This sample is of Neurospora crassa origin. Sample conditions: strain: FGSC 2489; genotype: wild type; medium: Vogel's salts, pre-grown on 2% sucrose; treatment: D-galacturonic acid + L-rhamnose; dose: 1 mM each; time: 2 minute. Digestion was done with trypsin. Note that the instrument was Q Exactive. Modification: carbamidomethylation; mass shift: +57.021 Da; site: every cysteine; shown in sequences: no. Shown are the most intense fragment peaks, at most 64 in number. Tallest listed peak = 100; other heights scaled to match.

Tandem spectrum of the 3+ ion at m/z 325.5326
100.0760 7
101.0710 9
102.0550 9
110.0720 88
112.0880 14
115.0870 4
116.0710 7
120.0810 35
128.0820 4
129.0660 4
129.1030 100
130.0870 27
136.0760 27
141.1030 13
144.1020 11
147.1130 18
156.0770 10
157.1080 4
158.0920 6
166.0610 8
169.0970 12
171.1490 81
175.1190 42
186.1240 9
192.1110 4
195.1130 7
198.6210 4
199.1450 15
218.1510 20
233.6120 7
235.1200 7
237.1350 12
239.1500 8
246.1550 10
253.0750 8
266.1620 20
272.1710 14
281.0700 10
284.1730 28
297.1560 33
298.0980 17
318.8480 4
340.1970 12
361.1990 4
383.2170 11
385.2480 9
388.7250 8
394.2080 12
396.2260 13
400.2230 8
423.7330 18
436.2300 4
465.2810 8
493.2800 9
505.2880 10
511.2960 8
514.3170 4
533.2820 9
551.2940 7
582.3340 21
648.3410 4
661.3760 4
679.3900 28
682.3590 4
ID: VVPPAQVHK [very high, 99%]
Modified residues: none | Mass error: +5.2 ppm | Explained intensity: 55% | Protein match: RRM domain-containing protein (NCU08518, Q7SBX5) | Protein positions: 267-275 | Measured neutral mass: 973.576 Da | Residues whose order the peaks leave open: Q6-V7
Identified fragments: 129.1030 (y1-H2O), 110.0720 (immonium H), 171.1490 (a2), 297.1560 (internal-PAQ), 284.1730 (y2), 679.3900 (y6), 130.0870 (y1-NH3), 582.3340 (y5), 266.1620 (y2-H2O), 147.1130 (y1), 199.1450 (b2), 396.2260 (internal-PAQV), 340.1970 (y6^2), 394.2080 (internal-PPAQ), 493.2800 (internal-PPAQV), 101.0710 (immonium Q), 533.2820 (internal-PAQVH), 511.2960 (y4), 388.7250 (y7^2), 436.2300 (internal-AQVH)